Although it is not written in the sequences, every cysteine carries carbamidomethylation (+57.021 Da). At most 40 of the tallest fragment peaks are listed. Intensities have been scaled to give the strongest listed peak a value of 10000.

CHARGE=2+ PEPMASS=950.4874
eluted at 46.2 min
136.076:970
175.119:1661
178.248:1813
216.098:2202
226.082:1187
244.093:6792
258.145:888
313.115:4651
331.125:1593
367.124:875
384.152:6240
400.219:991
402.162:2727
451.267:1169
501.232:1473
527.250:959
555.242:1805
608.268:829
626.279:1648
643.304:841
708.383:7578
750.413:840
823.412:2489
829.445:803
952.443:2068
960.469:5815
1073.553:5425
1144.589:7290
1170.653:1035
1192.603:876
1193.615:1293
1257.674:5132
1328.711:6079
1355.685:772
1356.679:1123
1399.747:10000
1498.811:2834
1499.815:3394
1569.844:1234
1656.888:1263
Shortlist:
- NESAVAALALHDWALYR (prob. 0.99)
PTMs: none
Elemental formula: C86H130N24O25
Calculated mass: 1898.9639 Da
Intensity explained: 89%
Residues whose order the peaks leave open: N1-E2, W13-A14, L15-Y16
Peak identities:
136.076:970 (immonium Y)
175.119:1661 (y1)
178.248:1813 (n/a)
216.098:2202 (a2)
226.082:1187 (b2-H2O)
244.093:6792 (b2)
258.145:888 (internal-SAV)
313.115:4651 (b3-H2O)
331.125:1593 (b3)
367.124:875 (n/a)
384.152:6240 (b4-H2O)
400.219:991 (n/a)
402.162:2727 (b4)
451.267:1169 (y3)
501.232:1473 (b5)
527.250:959 (n/a)
555.242:1805 (b6-NH3)
608.268:829 (n/a)
626.279:1648 (b7-NH3)
643.304:841 (b7)
708.383:7578 (y5)
750.413:840 (n/a)
823.412:2489 (y6)
829.445:803 (n/a)
952.443:2068 (n/a)
960.469:5815 (y7)
1073.553:5425 (y8)
1144.589:7290 (y9)
1170.653:1035 (n/a)
1192.603:876 (b12)
1193.615:1293 (b12 13C)
1257.674:5132 (y10)
1328.711:6079 (y11)
1355.685:772 (n/a)
1356.679:1123 (n/a)
1399.747:10000 (y12)
1498.811:2834 (y13)
1499.815:3394 (y13 13C)
1569.844:1234 (y14)
1656.888:1263 (y15)

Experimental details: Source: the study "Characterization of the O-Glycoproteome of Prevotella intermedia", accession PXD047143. Biological source: Prevotella intermedia ATCC 25611 = DSM 20706. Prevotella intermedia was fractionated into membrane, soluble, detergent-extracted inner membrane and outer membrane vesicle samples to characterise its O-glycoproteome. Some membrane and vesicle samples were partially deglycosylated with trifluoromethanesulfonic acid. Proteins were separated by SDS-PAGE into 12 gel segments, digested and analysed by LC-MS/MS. Experimental condition: strain: ATCC 25611. Protease for the digest: trypsin. Acquired on Orbitrap Fusion Lumos.